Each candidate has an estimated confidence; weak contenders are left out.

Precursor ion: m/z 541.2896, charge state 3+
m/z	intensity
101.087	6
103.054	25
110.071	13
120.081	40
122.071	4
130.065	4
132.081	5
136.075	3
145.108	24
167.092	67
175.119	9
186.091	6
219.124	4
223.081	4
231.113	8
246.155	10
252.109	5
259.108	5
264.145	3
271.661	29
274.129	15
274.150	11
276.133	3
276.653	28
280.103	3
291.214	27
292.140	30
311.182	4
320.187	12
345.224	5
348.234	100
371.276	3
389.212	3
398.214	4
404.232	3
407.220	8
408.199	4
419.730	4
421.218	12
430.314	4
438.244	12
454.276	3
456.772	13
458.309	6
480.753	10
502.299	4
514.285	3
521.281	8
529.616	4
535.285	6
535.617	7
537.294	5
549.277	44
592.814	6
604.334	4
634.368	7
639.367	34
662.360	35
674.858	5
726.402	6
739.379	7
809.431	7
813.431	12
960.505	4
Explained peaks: 110.071: Imm-H; 120.081: Imm-F; 145.108: tag ion; 246.155: a1; 252.109: int(H(+57.02)G); 264.145: int(PH(+57.02)-28); 271.661: y3^2; 274.150: b1; 276.133: int(FQ); 291.214: y1; 292.140: int(PH(+57.02)); 320.187: y4^2; 348.234: y2; 398.214: y6-18^2; 407.220: y6^2; 421.218: b2; 480.753: y7^2; 521.281: a3; 535.285: prec-18^3; 535.617: prec-17^3; 537.294: y8^2; 549.277: b3; 592.814: y9-17^2; 634.368: a4; 639.367: y4; 662.360: b4; 674.858: y10^2; 726.402: y5; 809.431: b5; 813.431: y6; 960.505: y7
Best candidate: (+144.10)-EFQLFSSPH(+57.02)GK(+144.10) (confidence 90%)
Mods: an iTRAQ 4-plex tag on the N-terminus, carbamidomethylation on H9 and an iTRAQ 4-plex tag on K11; Share of listed intensity explained: 65%; Cleavages seen: 10 of 10; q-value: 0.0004; Measured neutral mass: 1620.847 Da; Order not fixed by the main ion series: none

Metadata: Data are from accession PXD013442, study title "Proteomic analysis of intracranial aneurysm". In terms of species, the sample is from Homo sapiens. Experimental condition: material: brain vessel tissue; groups in itraq mix: control and three intracranial aneurysm subgroups (pooled). Digestion was done with trypsin. Which instrument and fragmentation? LTQ Orbitrap and HCD.